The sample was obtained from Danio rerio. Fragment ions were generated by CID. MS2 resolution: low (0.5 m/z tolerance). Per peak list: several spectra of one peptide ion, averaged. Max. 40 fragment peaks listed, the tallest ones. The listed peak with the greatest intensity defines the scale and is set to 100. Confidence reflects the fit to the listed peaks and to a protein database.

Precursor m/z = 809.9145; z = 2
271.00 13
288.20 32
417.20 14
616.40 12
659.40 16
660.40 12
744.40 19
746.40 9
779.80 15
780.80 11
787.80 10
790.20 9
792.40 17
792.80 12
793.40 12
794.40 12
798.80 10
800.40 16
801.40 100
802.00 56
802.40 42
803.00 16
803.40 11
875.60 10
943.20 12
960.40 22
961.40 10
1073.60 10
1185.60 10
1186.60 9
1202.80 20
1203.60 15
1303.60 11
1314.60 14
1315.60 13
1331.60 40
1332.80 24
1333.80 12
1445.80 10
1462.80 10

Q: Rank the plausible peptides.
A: RNTLMQSEIEELR (very high, 99%)

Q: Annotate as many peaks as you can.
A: b2 (271.00); y2 (288.20); y3 (417.20); b5 (616.40); y5 (659.40); b6 (744.40); p-H2O^2+ (801.40); b8 (960.40); b8 13C (961.40); b9 (1073.60); b10-NH3 (1185.60); b10-NH3 13C (1186.60); a11 (1303.60); b11-NH3 (1314.60); b11-NH3 13C (1315.60); b11 (1331.60); y12 (1462.80)

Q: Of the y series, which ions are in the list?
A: y2, y3, y5 and y12.